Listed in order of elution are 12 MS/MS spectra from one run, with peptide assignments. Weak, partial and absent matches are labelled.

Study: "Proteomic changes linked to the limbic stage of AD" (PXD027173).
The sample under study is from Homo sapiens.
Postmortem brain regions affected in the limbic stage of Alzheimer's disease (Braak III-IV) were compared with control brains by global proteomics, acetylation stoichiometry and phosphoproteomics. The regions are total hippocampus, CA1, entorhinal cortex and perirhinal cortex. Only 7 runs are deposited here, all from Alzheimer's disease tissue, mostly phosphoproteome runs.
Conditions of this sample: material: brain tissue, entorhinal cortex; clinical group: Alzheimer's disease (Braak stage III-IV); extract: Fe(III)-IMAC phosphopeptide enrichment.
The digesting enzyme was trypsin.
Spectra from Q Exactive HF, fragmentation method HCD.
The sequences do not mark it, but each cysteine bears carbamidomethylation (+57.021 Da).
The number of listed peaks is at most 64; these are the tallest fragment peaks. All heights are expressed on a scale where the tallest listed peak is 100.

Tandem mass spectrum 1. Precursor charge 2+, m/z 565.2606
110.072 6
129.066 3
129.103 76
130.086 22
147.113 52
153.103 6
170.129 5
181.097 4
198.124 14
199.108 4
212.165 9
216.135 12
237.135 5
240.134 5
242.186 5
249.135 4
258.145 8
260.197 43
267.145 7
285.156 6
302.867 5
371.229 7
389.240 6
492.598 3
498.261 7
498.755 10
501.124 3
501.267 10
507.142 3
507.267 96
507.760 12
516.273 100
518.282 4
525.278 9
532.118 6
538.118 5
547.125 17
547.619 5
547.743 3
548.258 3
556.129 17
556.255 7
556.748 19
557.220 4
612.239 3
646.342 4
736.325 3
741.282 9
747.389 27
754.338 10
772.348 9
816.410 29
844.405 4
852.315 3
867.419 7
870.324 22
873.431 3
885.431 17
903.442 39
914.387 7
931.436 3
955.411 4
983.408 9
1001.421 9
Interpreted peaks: y1 +K = 147.113, y2 +I = 260.197, y3 +E = 389.240, y4 +E = 518.282, y5 +Q = 646.342, y6 +T = 747.389, y7 +S(+79.97) = 914.387, y8 +S = 1001.421, b2 +KS = 216.135, b5 +S(+79.97)TQ = 612.239, b6 +E = 741.282, b7 +E = 870.324, b8 +I = 983.408, y1-H2O = 129.103, y1-NH3 = 130.086, y2-H2O = 242.186, y3-H2O = 371.229, y7-H3PO4 = 816.410, y8-H3PO4 = 903.442, b2-H2O = 198.124, b2-NH3 = 199.108, b3-H3PO4 = 285.156, b7-H3PO4 = 772.348, b7-H2O = 852.315, b8-H3PO4 = 885.431, a8 = 955.411, precursor-H3PO4++ = 516.273, precursor-H2O++ = 556.255, precursor-NH3++ = 556.748
Match: KSS(+79.97)TQEEIK
Assignment confidence: firm
Alternatives: none
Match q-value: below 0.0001 | From protein: Cofilin-2 (CFL2, Q9Y281) | Protein positions: 22-30 | Order taken from the database: none

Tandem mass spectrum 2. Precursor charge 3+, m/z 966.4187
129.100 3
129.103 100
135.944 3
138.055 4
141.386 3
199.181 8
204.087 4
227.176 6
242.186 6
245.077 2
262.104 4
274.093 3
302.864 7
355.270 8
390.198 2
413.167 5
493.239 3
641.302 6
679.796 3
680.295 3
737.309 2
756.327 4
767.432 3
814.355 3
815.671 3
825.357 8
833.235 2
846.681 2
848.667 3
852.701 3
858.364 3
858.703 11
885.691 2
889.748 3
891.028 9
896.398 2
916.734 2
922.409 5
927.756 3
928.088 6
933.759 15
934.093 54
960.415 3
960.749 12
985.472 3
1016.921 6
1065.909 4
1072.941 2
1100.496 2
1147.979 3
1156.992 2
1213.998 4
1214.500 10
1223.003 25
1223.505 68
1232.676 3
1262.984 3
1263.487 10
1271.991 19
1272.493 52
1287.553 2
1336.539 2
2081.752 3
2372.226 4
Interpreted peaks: y2 +QD = 262.104, y3 +K = 390.198, y5 +HN = 641.302, y6 +D = 756.327, y8 +TK = 985.472, y8++ = 493.239, y9 +D = 1100.496, y11++ +EE = 679.796, y12++ +D = 737.309, y17++ = 1065.909, y21++ = 1271.991, y22+++ +K = 891.028, b2 +LL = 227.176, b3 +K = 355.270, b7 = 767.432, y2-NH3 = 245.077, y17-H3PO4++ = 1016.921, y21-H3PO4++ = 1223.003, y21-H2O++ = 1262.984, y21-NH3++ = 1263.487, a2 = 199.181, precursor-H3PO4+++ = 933.759, precursor-H2O+++ = 960.415, precursor-NH3+++ = 960.749, int(PGEE) = 413.167, y11++ M+1 = 680.295, y21-H3PO4++ M+1 = 1223.505, y21++ M+1 = 1272.493
Match: LLKPGEEPS(+79.97)EYTDEEDTKDHNKQD
Assignment confidence: tentative
Alternatives: LLKPGEEPSEYT(+79.97)DEEDTKDHNKQD - speculative
These differ only in where the modification sits.
From protein: Membrane-associated progesterone receptor component 2 (PGRMC2, O15173) | Protein positions: 200-223

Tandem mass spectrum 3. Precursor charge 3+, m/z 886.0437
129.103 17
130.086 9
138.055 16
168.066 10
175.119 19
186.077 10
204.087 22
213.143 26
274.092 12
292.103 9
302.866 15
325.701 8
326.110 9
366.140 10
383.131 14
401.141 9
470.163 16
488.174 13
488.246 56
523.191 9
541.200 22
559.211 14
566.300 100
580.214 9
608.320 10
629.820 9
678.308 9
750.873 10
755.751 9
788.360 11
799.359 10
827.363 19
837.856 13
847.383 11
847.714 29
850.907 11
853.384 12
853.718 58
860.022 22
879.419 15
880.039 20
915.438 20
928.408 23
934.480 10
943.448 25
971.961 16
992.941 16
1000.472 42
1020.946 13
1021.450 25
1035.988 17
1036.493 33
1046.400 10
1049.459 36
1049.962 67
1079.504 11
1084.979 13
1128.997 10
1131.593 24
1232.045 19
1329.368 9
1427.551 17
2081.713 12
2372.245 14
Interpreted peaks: y1 +R = 175.119, y4 +PSE = 488.246, y10 = 1131.593, y10++ = 566.300, y12++ +GS(+79.97) = 678.308, y16++ = 799.359, y20++ = 928.408, y23++ +GGA = 1020.946, y24++ +G = 1049.459, y25++ +A = 1084.979, b6 = 401.141, b7 +S = 488.174, b8 +A = 559.211, y19-H3PO4++ = 850.907, y20-H3PO4++ = 879.419, y22-H3PO4++ = 943.448, y23-H3PO4++ = 971.961, y24-H3PO4++ = 1000.472, y25-H3PO4++ = 1035.988, y26-H3PO4++ = 1079.504, b5-H2O = 326.110, b6-H2O = 383.131, b7-H2O = 470.163, b8-H2O = 541.200, b22-H3PO4 = 1427.551, precursor-H3PO4+++ = 853.384, precursor-H2O+++ = 880.039, y23++ M+1 = 1021.450, y25-H3PO4++ M+1 = 1036.493, y24++ M+1 = 1049.962
Match: GGDGGGSAGGGAGGGSGGGAGS(+79.97)PPQAHLPSER
Assignment confidence: good
Alternatives: none
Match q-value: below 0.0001 | From protein: Cadherin-22 (CDH22, Q9UJ99) | Protein positions: 699-730 | Order taken from the database: G1-G6, G10-A12, G13-S16, G17-A20, G21-S22, P23-L28, P29-E31

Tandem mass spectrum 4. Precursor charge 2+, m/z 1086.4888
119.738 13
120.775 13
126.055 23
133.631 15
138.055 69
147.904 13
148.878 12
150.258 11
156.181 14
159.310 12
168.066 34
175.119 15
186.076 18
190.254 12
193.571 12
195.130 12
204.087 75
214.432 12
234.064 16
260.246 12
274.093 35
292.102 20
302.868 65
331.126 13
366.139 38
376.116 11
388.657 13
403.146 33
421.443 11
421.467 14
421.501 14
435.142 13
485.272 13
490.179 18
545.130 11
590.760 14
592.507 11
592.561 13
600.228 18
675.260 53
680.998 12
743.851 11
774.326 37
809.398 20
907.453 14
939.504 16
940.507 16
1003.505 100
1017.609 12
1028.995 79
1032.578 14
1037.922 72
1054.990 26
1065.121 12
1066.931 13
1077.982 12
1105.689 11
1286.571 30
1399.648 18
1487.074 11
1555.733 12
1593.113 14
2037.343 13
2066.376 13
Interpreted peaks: y7 = 809.398, y9 +PP = 1003.505, b4 = 403.146, b5 +S = 490.179, b7 +QG = 675.260, b8 +V = 774.326, y9-CH4SO = 939.504, b6-H2O = 600.228, precursor-NH3++ = 1077.982, y9-CH4SO M+1 = 940.507
Match: (+42.01)-SSDASQGVITT(+79.97)PPPPSM(+15.99)PHK
Assignment confidence: fair
Alternatives: (+42.01)-SSDASQGVIT(+79.97)TPPPPSM(+15.99)PHK - speculative
These differ only in where the modification sits.
From protein: Gamma-adducin (ADD3, Q9UEY8) | Protein positions: 2-21

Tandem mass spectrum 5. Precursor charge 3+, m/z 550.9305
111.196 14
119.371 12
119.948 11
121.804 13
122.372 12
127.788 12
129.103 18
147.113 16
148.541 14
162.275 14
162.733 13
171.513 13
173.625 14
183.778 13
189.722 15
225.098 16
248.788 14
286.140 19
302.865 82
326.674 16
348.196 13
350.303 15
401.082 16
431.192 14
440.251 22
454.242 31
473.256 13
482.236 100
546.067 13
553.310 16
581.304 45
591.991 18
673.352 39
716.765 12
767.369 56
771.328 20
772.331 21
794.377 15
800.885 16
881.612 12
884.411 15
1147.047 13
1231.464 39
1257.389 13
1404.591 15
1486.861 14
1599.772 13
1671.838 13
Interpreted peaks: y1 +K = 147.113, y6 = 771.328, y7 +L = 884.411, b2 +HS = 225.098, b5 +SGI = 482.236, b6 +V = 581.304, b7++ +A = 326.674, b8 +D = 767.369, y1-H2O = 129.103, y6-H3PO4 = 673.352, a5 = 454.242, a6 = 553.310, int(VAD) = 286.140
Match: HSSGIVADLSEQS(+79.97)LK
Assignment confidence: good
Alternatives: HSSGIVADLS(+79.97)EQSLK - speculative
These differ only in where the modification sits.
From protein: Protein phosphatase 1 regulatory subunit 7 (PPP1R7, Q15435) | Protein positions: 35-49 | Order taken from the database: H1-S2, S3-I5, S10-L14

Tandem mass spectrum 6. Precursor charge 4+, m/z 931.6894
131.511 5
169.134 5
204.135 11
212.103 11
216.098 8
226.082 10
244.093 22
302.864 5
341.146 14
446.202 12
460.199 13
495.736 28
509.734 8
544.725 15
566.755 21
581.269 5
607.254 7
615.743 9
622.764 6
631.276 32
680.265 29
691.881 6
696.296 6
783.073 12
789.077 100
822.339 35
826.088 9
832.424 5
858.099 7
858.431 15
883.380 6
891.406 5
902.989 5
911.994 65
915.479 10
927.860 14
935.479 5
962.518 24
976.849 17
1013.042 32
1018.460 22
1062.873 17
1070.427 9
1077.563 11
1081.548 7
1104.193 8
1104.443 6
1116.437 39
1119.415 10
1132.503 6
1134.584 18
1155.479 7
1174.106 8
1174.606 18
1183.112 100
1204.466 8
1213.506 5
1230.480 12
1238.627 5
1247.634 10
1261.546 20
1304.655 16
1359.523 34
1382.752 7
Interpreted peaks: y2 +GK = 204.135, y8 = 915.479, y12 = 1382.752, y12++ = 691.881, y16++ = 911.994, y17++ +T = 962.518, y18++ +T = 1013.042, y19++ +E = 1077.563, y20++ +N = 1134.584, y21++ +P = 1183.112, y21+++ = 789.077, y22++ +E = 1247.634, y23++ +N = 1304.655, y25+++ +PV = 935.479, b5 = 581.269, b6 +D = 696.296, b10 = 1116.437, b11 +N = 1230.480, b11++ = 615.743, b12 +E = 1359.523, b12++ = 680.265, y16-H2O++ = 902.989, y21-H2O++ = 1174.106, y21-NH3++ = 1174.606, y22-H2O++ = 1238.627, b8-H3PO4 = 822.339, b9-H3PO4++ = 460.199, b10-H3PO4 = 1018.460, b10-H3PO4++ = 509.734, b11-H3PO4 = 1132.503, b11-H3PO4++ = 566.755, b12-H3PO4 = 1261.546, b12-H3PO4++ = 631.276, int(PN) = 212.103, int(TN) = 216.098, int(NE-H2O) = 226.082, int(NE) = 244.093, int(NEP) = 341.146
Match: VTNHEDGS(+79.97)PVNEPNETTPLTEPEKLPLKEEDGK
Assignment confidence: good
Alternatives: none
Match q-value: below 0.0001 | From protein: Neural cell adhesion molecule 2 (NCAM2, O15394) | Protein positions: 779-811 | Order taken from the database: V1-E5, G7-S8, P9-V10, P18-E21, P22-L25, P26-D31, G32-K33

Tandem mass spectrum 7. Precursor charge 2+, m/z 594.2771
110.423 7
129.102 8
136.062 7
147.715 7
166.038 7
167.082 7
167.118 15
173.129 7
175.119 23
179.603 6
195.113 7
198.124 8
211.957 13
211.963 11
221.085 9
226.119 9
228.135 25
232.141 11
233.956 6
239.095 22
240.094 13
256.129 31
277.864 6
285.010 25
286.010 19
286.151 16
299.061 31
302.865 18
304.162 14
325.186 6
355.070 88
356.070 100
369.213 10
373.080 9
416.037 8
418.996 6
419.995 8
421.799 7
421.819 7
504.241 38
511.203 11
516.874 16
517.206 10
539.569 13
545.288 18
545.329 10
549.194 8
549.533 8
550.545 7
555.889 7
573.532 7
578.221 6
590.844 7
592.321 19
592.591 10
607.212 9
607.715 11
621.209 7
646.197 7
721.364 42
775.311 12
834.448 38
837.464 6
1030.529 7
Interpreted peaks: y1 +R = 175.119, y2 +G = 232.141, y5 +NFV = 592.321, y6 +E = 721.364, y7 +L = 834.448, b3-H3PO4 = 256.129, b4-H3PO4 = 369.213, b5-H2O = 578.221, precursor-H3PO4++ = 545.288
Match: SS(+79.97)VLENFVGR
Assignment confidence: tentative
Alternatives: S(+79.97)SVLENFVGR - tentative
These differ only in where the modification sits.

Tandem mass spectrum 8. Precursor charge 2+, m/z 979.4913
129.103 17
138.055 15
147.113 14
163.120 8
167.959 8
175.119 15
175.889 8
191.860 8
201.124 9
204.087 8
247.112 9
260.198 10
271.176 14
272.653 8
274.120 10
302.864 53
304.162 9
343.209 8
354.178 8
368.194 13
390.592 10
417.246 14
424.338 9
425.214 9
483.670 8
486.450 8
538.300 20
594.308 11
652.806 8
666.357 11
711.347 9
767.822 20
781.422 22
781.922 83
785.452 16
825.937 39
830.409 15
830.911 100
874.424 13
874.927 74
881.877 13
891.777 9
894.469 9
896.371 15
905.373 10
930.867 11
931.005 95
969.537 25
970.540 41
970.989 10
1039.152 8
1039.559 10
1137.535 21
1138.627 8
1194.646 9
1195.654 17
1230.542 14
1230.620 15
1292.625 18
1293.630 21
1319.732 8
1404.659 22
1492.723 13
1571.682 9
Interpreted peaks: y1 +R = 175.119, y2 +E = 304.162, y3 +L = 417.246, y7 = 785.452, y9 +PS = 969.537, y12 +GVS(+79.97) = 1292.625, y16++ = 830.409, b7 = 538.300, b8 +Q = 666.357, y12-H3PO4 = 1194.646, y16-H3PO4++ = 781.422, y12 M+1 = 1293.630
Match: LGGAPAAQGVS(+79.97)PSPSAILER
Assignment confidence: good
Alternatives: none
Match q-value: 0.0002 | From protein: SRC kinase signaling inhibitor 1 (SRCIN1, Q9C0H9) | Protein positions: 352-371 | Order taken from the database: L1-A4, P5-A7, G9-S11, P12-S13, P14-I17

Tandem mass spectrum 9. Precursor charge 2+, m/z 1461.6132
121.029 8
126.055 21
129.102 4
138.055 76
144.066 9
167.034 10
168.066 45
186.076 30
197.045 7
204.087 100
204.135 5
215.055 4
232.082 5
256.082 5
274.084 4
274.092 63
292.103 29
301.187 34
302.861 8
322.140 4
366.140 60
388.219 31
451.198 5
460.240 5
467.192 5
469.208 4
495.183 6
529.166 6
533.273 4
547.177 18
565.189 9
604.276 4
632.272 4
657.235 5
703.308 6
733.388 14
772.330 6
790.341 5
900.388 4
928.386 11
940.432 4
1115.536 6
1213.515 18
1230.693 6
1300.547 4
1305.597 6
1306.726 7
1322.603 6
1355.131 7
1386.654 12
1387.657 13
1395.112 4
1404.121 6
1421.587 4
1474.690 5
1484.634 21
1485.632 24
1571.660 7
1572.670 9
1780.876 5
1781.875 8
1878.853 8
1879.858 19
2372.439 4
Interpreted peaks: y2 +GK = 204.135, y3 +P = 301.187, y4 +S = 388.219, y7 +PTF = 733.388, y8 +S(+79.97) = 900.388, y11 +PSE = 1213.515, y12 +S = 1300.547, y14 +PS = 1484.634, y15 +S = 1571.660, y18 +PPL = 1878.853, b3 +AYS = 322.140, b5 +YF = 632.272, b6 +A = 703.308, b7 +S = 790.341, y1-H2O = 129.102, y11-H3PO4 = 1115.536, y14-H3PO4 = 1386.654, y18-H3PO4 = 1780.876, b4-H2O = 467.192, b7-H2O = 772.330, a5 = 604.276, int(SYFA) = 469.208, y14-H3PO4 M+1 = 1387.657, y14 M+1 = 1485.632, y15 M+1 = 1572.670, y18-H3PO4 M+1 = 1781.875
Match: AYSYFASSS(+79.97)PPLSPSSPSES(+79.97)PTFSPGK
Assignment confidence: fair
Alternatives: AYSYFASS(+79.97)SPPLSPSSPSES(+79.97)PTFSPGK - speculative
These differ only in where the modification sits.
From protein: Protein bassoon (BSN, Q9UPA5) | Protein positions: 1469-1495

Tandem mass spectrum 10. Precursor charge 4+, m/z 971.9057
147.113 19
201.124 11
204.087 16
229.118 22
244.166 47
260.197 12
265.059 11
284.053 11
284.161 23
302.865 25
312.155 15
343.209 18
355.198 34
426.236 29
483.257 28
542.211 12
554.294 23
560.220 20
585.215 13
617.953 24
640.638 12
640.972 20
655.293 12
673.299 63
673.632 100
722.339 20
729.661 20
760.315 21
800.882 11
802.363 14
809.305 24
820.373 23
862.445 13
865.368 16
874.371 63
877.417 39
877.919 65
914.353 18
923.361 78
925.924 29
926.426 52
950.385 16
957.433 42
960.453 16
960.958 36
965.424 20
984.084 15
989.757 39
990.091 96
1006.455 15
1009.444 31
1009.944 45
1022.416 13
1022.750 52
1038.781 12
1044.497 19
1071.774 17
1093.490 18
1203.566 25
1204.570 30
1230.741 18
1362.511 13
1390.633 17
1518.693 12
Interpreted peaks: y3 +PAR = 343.209, y8 = 862.445, y18++ = 877.417, y20++ +PS(+79.97) = 1009.444, y22++ +PA = 1093.490, y29+++ = 1022.416, b5 = 560.220, b6 +L = 673.299, b7 +F = 820.373, y20-H3PO4++ = 960.453, y22-H3PO4++ = 1044.497, b3-H2O = 312.155, b5-H2O = 542.211, b6-H2O = 655.293, b7-H2O = 802.363, y18++ M+1 = 877.919, y20-H3PO4++ M+1 = 960.958, y20++ M+1 = 1009.944
Match: DTLDDLFPNEDEQS(+79.97)PAPS(+79.97)PGGGDVSGQHGGYEIPAR
Assignment confidence: tentative
Alternatives: none

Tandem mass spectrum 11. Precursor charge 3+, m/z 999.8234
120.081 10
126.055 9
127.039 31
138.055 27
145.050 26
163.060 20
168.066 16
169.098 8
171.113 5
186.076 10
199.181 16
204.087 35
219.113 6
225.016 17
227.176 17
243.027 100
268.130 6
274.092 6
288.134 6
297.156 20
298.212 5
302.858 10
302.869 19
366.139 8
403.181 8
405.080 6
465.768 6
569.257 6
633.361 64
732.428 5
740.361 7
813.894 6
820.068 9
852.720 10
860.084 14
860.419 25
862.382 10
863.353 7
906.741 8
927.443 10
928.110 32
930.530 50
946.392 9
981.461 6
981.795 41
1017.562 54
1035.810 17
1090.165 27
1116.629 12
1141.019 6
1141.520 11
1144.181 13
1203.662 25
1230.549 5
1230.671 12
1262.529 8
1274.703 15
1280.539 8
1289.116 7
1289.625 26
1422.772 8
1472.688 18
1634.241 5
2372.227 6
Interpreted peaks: y5 = 633.361, y6 +V = 732.428, y8 +PT = 930.530, y8++ = 465.768, y9 +S = 1017.562, y10 +V = 1116.629, y11 +S = 1203.662, y12 +A = 1274.703, b4 = 403.181, b8 = 863.353, b12 = 1280.539, y24-NH3++ = 1289.625, b2-H2O = 169.098, b6-H3PO4 = 569.257, b9-H2O = 946.392, b12-H2O = 1262.529, int(PAQ) = 297.156, imm(F) = 120.081
Match: VSESPS(+79.97)PVTTNTPAQFASVSPTVPEFLK
Assignment confidence: fair
Alternatives: VSES(+79.97)PSPVTTNTPAQFASVSPTVPEFLK - speculative
These differ only in where the modification sits.
From protein: Myocardin-related transcription factor B (MRTFB, Q9ULH7) | Protein positions: 206-233

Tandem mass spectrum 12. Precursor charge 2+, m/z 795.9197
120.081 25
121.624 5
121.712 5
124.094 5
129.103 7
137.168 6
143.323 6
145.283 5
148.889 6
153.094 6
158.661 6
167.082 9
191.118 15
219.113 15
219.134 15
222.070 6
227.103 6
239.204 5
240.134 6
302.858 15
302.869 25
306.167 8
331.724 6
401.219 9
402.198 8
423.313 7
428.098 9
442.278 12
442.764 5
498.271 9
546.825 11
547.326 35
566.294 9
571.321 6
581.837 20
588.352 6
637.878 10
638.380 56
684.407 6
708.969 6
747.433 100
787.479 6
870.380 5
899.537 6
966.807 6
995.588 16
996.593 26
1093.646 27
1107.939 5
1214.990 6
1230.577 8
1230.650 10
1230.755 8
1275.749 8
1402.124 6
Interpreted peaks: y4 = 442.278, y5 +E = 571.321, y6 +L = 684.407, y9 +PTL = 995.588, y10++ +P = 546.825, b2 +AF = 219.113, y12-H3PO4++ = 637.878, b4-H3PO4 = 401.219, b5-H3PO4 = 498.271, a2 = 191.118, imm(F) = 120.081
Match: AFLS(+79.97)PPTLLEGPLR
Assignment confidence: good
Alternatives: none
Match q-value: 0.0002 | From protein: Melanoma inhibitory activity protein 2 (MIA2, Q96PC5) | Protein positions: 1141-1154 | Order taken from the database: A1-F2, L3-S4, P6-L8, G11-R14